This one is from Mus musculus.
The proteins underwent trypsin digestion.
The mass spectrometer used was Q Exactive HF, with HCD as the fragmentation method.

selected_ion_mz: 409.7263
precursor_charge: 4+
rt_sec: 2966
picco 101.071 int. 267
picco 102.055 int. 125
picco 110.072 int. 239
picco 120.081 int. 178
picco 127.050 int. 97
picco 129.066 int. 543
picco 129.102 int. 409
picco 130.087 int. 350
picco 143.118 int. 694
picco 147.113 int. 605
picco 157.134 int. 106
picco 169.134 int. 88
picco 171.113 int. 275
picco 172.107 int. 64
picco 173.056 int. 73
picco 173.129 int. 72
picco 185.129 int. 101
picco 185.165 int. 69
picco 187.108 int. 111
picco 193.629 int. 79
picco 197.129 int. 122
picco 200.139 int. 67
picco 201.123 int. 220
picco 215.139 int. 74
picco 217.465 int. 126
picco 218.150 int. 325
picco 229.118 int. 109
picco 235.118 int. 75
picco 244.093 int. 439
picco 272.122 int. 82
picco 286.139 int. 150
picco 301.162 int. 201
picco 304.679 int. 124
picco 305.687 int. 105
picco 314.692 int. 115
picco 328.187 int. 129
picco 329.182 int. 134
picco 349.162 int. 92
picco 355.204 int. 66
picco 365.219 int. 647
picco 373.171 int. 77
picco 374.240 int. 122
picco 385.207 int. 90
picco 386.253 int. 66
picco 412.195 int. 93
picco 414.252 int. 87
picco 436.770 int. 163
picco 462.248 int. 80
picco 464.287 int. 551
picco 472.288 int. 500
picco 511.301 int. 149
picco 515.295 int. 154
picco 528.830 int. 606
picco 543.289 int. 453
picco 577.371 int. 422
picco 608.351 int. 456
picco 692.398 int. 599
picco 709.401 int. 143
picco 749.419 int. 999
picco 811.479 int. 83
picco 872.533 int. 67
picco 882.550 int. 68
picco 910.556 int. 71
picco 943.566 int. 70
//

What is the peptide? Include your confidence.
GSRIELGDVTPHNIK
Probability correct: 0.99
Runners-up: none close

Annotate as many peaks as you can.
[(102.06, "imm. E"), (110.07, "imm. H"), (127.05, "b(2)-18"), (129.10, "y(1)-18"), (130.09, "y(1)-17"), (147.11, "y(1)"), (272.12, "internal GDV"), (286.14, "internal LGD"), (301.16, "b(3)"), (304.68, "y(5)(2+)"), (349.16, "internal PHN"), (355.20, "y(6)(2+)"), (373.17, "internal GDVT"), (374.24, "y(3)"), (385.21, "internal LGDV"), (462.25, "y(8)(2+)"), (511.30, "y(4)"), (515.30, "a(5)"), (543.29, "b(5)"), (608.35, "y(5)"), (709.40, "y(6)")]

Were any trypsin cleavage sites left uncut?
1 skipped, after R3.

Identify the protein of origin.
N-alpha-acetyltransferase 50 (Naa50, Q6PGB6), residues 3 to 17.

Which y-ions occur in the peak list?
y1, y3, y4, y5, y6 and y8.